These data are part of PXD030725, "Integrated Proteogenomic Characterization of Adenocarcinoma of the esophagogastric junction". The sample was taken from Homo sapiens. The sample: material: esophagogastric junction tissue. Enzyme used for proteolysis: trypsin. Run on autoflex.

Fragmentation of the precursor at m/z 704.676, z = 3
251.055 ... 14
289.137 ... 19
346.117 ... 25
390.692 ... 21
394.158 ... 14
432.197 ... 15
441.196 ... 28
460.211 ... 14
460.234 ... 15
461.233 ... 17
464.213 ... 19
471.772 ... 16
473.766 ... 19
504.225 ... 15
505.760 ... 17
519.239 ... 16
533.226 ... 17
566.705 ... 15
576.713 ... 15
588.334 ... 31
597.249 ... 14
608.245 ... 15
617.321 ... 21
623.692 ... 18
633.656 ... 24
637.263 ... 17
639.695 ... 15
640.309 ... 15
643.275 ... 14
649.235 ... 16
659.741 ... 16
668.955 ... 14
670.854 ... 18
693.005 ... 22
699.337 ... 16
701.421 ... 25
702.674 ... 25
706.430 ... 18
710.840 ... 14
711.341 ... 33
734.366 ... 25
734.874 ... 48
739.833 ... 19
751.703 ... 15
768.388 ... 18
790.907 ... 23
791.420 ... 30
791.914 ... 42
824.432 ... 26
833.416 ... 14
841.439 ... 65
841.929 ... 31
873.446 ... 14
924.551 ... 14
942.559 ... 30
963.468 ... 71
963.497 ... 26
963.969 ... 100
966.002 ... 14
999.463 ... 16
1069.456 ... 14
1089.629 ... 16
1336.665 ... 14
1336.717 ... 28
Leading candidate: SVDETLMC[Carbamidomethyl]SFQILKPSEK (prob. 0.99)
Calculated mass: 2111.0279 Da
Explained intensity: 31%
Bonds covered: 10 of 17
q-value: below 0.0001
Precursor neutral mass: 2111.006 Da
Specificity: one end was not made by the enzyme
Order taken from the database: S1-V2, D3-E4, C8-S9, Q11-I12, P15-K18
Labelled peaks: y4 (460.234); y5 (588.334); y6 (701.421); y12++ (734.366); y13++ (790.907); y14++ (841.439); y8-H2O (924.551); y8 (942.559); y16++ (963.468); y16++ 13C (963.969); y9 (1089.629); y11 (1336.717)